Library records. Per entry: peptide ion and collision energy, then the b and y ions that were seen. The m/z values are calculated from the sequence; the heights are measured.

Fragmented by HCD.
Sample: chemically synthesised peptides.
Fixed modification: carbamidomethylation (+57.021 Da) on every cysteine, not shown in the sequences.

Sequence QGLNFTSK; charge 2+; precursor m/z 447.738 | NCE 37
(234.1448,100) (y2) | (335.1925,73) (y3) | (147.1128,57) (y1) | (482.2609,42) (y4) | (596.3038,36) (y5) | (186.0873,10) (b2) | (299.1714,9) (b3) | (766.4094,9) (y7)
(709.3879,7) (y6) | (748.3624,4) (b7) | (413.2143,2) (b4) | (560.2827,2) (b5)

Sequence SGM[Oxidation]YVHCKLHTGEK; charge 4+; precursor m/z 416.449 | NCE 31
(555.2797,100) (y9^2+) | (686.3455,64) (y11^2+) | (434.2245,43) (y4) | (604.8138,40) (y10^2+) | (147.1128,31) (y1) | (571.2834,31) (y5) | (145.0608,30) (b2) | (486.7502,29) (y8^2+)
(457.8994,26) (y11^3+) | (525.9184,26) (y13^3+) | (333.1768,20) (y3) | (684.3675,20) (y6) | (370.5222,18) (y9^3+) | (506.9113,18) (y12^3+) | (972.4931,18) (y8) | (286.1454,13) (y5^2+)
(403.5450,11) (y10^3+) | (812.4625,10) (y7) | (292.0962,9) (b3) | (342.6874,5) (y6^2+) | (217.6159,4) (y4^2+) | (276.1554,4) (y2) | (406.7349,4) (y7^2+) | (1109.5520,3) (y9)
(455.1595,2) (b4) | (324.8359,1) (y8^3+)

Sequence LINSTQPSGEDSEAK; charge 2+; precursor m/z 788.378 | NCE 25
(919.4003,100) (y9) | (675.2944,30) (y13^2+) | (1148.5066,18) (y11) | (1349.5815,18) (y13) | (227.1754,13) (b2) | (341.2183,13) (b3) | (1047.4589,13) (y10) | (1235.5386,12) (y12)
(657.3566,10) (b6) | (428.2504,5) (b4) | (529.2980,4) (b5) | (731.8364,4) (y14^2+) | (735.3156,4) (y7) | (218.1499,3) (y2) | (434.2245,3) (y4) | (549.2515,3) (y5)
(822.3476,3) (y8) | (147.1128,2) (y1) | (460.2038,2) (y9^2+) | (574.7570,2) (y11^2+) | (347.1925,1) (y3)

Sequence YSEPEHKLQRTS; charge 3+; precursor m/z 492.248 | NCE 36
(548.2989,100) (y9^2+) | (604.3413,91) (y5) | (732.4363,68) (y6) | (435.2512,67) (y7^2+) | (491.2572,37) (y4) | (869.4952,34) (y7) | (656.3362,29) (y11^2+) | (1095.5906,22) (y9)
(998.5378,15) (y8) | (363.1987,10) (y3) | (499.7725,10) (y8^2+) | (251.1026,9) (b2) | (366.7218,6) (y6^2+) | (612.8202,6) (y10^2+) | (207.0975,1) (y2)

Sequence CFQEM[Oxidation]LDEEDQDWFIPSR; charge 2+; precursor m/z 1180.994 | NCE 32
(359.2037,100) (y3) | (472.2878,24) (y4) | (619.3562,16) (y5) | (805.4355,14) (y6) | (436.1649,13) (b3) | (1163.5480,12) (y9) | (1048.5210,10) (y8) | (1536.6602,10) (y12)
(175.1190,9) (y1) | (308.1064,9) (b2) | (1292.5906,9) (y10) | (1421.6332,9) (y11) | (565.2075,7) (b4) | (920.4625,7) (y7) | (1649.7441,6) (y13) | (712.2429,3) (b5)

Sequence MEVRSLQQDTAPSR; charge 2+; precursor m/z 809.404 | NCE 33
(679.3628,100) (y12^2+) | (531.2885,67) (y5) | (1087.5200,53) (b9) | (1102.5487,20) (y10) | (1259.6049,20) (b11) | (175.1190,13) (y1) | (261.0904,13) (b2) | (359.2037,13) (y3)
(902.4326,7) (y8) | (1015.5167,7) (y9)

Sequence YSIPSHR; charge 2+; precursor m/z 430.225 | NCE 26
(496.2627,100) (y4) | (251.1026,17) (b2) | (248.6350,15) (y4^2+) | (696.3787,14) (y6) | (609.3467,10) (y5) | (305.1770,8) (y5^2+) | (175.1190,4) (y1) | (399.2099,4) (y3)
(312.1779,1) (y2)

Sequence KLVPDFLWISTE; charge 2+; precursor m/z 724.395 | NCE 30
(249.1081,100) (y2) | (999.5662,84) (b8) | (813.4869,72) (b7) | (341.2547,68) (b3) | (148.0604,57) (y1) | (1112.6503,56) (b9) | (336.1401,36) (y3) | (1199.6823,19) (b10)
(700.4028,15) (b6) | (500.2867,12) (b8^2+) | (449.2242,8) (y4) | (1107.5356,8) (y9) | (242.1863,7) (b2) | (553.3344,7) (b5) | (635.3035,7) (y5) | (1300.7300,4) (b11)
(407.2471,2) (b7^2+) | (556.8288,2) (b9^2+) | (748.3876,2) (y6)

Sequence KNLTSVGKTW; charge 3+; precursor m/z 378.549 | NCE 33
(306.1448,100) (y2) | (491.2613,94) (y4) | (205.0972,34) (y1) | (544.3090,31) (b5) | (356.2292,26) (b3) | (243.1452,22) (b2) | (434.2398,10) (y3) | (457.2769,9) (b4)
(590.3297,9) (y5) | (295.6685,3) (y5^2+) | (677.3617,3) (y6) | (246.1343,2) (y4^2+) | (446.2504,2) (y8^2+)

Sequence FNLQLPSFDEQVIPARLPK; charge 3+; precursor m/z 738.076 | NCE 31
(798.9409,100) (y14^2+) | (681.4406,65) (y6) | (262.1186,54) (b2) | (855.4828,35) (y15^2+) | (794.5247,18) (y7) | (375.2027,17) (b3) | (893.5931,10) (y8) | (919.5121,10) (y16^2+)
(976.0542,10) (y17^2+) | (503.2613,9) (b4) | (244.1656,8) (y2) | (616.3453,8) (b5) | (750.4145,6) (y13^2+) | (1596.8744,6) (y14) | (341.2239,5) (y6^2+) | (1021.6517,5) (y9)
(1150.6942,5) (y10) | (1265.7212,5) (y11) | (706.8984,4) (y12^2+) | (513.3508,2) (y4) | (584.3879,2) (y5) | (1033.0757,2) (y18^2+) | (1033.5571,2) (b18^2+) | (1412.7897,2) (y12)
(147.1128,1) (y1) | (357.2496,1) (y3) | (397.7660,1) (y7^2+) | (575.8508,1) (y10^2+) | (985.0307,1) (b17^2+)

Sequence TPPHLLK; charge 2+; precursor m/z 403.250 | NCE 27
(607.3926,100) (y5) | (352.7263,66) (y6^2+) | (199.1077,22) (b2) | (704.4454,13) (y6) | (147.1128,12) (y1) | (304.2000,12) (y5^2+) | (373.2809,9) (y3) | (510.3398,9) (y4)
(546.3035,5) (b5) | (260.1969,4) (y2) | (659.3875,3) (b6) | (255.6736,2) (y4^2+) | (433.2194,1) (b4)

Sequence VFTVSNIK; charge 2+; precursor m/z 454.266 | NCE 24
(661.3879,100) (y6) | (247.1441,28) (b2) | (808.4564,18) (y7) | (560.3402,14) (y5) | (461.2718,12) (y4) | (404.7318,5) (y7^2+) | (348.1918,4) (b3) | (374.2398,2) (y3)
(147.1128,1) (y1) | (260.1969,1) (y2) | (331.1976,1) (y6^2+)

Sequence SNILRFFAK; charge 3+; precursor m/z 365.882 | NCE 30
(147.1128,100) (y1) | (391.2396,82) (y6^2+) | (202.0822,67) (b2) | (447.7816,55) (y7^2+) | (218.1499,51) (y2) | (781.4719,42) (y6) | (334.6976,34) (y5^2+) | (365.2183,27) (y3)
(668.3879,22) (y5) | (183.1128,18) (y3^2+) | (504.8031,11) (y8^2+) | (512.2867,10) (y4) | (731.4199,2) (b6)